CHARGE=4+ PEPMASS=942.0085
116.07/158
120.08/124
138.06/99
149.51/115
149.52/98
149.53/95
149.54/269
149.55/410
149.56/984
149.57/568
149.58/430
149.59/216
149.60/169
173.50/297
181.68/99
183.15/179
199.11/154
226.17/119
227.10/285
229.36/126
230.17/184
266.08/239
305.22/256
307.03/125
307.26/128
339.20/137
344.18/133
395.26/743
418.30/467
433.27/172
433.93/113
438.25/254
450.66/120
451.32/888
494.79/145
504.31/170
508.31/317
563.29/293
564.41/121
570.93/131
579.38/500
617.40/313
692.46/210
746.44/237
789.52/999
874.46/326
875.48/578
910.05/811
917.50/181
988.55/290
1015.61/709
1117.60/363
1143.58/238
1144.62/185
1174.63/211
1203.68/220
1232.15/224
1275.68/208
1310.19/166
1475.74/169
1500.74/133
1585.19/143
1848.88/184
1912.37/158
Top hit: [+304.2071]-QAIEELEGTAEPK[+304.2071]EEEAVGMPEPLQK[+304.2071]
Match confidence: near certain, 99%
Modified residues: a TMTpro tag on the N-terminus, a TMTpro tag on K13 and a TMTpro tag on K26 | Calculated monoisotopic mass: 3764.0012 Da | Precursor error: +1.0 ppm | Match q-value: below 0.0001 | Species: Mus musculus | Neutral mass: 3764.005 Da
Fragment assignments: 199.11 (EP-CO internal), 227.10 (EP internal), 305.22 (cleaved tag), 339.20 (PLQ internal), 395.26 (y_4 2+), 433.27 (b_1), 451.32 (y_1), 504.31 (b_2), 508.31 (y_6 2+), 579.38 (y_2), 617.40 (b_3), 692.46 (y_3), 746.44 (b_4), 789.52 (y_4), 875.48 (b_5), 917.50 (PK[+304.2071]EEE internal), 1015.61 (y_6), 1117.60 (b_7), 1174.63 (b_8), 1203.68 (y_8), 1232.15 (b_17 2+), 1275.68 (b_9), 1310.19 (b_19 2+)

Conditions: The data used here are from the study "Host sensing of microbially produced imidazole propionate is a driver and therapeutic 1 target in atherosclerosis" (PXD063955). This one is from Mus musculus. The proteins had been digested by trypsin. Instrument and fragmentation method: Orbitrap Fusion, HCD.